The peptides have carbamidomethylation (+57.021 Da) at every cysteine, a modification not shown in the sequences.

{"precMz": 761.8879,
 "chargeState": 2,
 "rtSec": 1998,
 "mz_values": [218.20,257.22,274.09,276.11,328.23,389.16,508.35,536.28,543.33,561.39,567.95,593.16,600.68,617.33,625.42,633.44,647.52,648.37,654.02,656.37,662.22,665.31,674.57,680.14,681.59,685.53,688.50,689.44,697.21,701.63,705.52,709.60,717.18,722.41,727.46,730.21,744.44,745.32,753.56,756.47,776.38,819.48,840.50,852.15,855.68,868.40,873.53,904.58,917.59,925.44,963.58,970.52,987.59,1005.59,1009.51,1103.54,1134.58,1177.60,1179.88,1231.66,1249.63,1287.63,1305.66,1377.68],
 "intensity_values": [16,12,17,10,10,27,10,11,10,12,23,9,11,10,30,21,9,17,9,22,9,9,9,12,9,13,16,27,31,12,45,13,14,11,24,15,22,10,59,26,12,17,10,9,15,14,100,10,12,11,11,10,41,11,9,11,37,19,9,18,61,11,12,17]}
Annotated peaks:
  873.53 y8
  1249.63 y11
  705.52 y12^2
  987.59 y9
  1134.58 y10
  625.42 y11^2
  389.16 b3
  567.95 y10^2
  1177.60 b10
  1231.66 y11-18
  274.09 b2
  648.37 y6
  218.20 y2
  730.21 b6-17
  776.38 y7
  1305.66 b11
  561.39 y5
  536.28 b4
  1287.63 b11-18
  328.23 y3-18
  543.33 y5-18
  970.52 y9-17
Candidate peptides: {"LCDFNPKSSKQAK": "very strong"}
Modifications: only the fixed ones
Chemical formula: C65H107N19O21S
Theoretical neutral mass: 1521.7610 Da
Precursor error: +0.2 ppm
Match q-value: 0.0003

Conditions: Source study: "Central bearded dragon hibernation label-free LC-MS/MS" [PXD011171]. The sample was obtained from Pogona vitticeps. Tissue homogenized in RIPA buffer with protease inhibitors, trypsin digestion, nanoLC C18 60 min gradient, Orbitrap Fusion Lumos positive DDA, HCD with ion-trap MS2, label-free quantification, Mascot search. The peptides result from digestion with trypsin. Tandem mass spectra were obtained on Orbitrap Fusion Lumos. Low-resolution MS/MS; allow 0.5 m/z on fragment masses.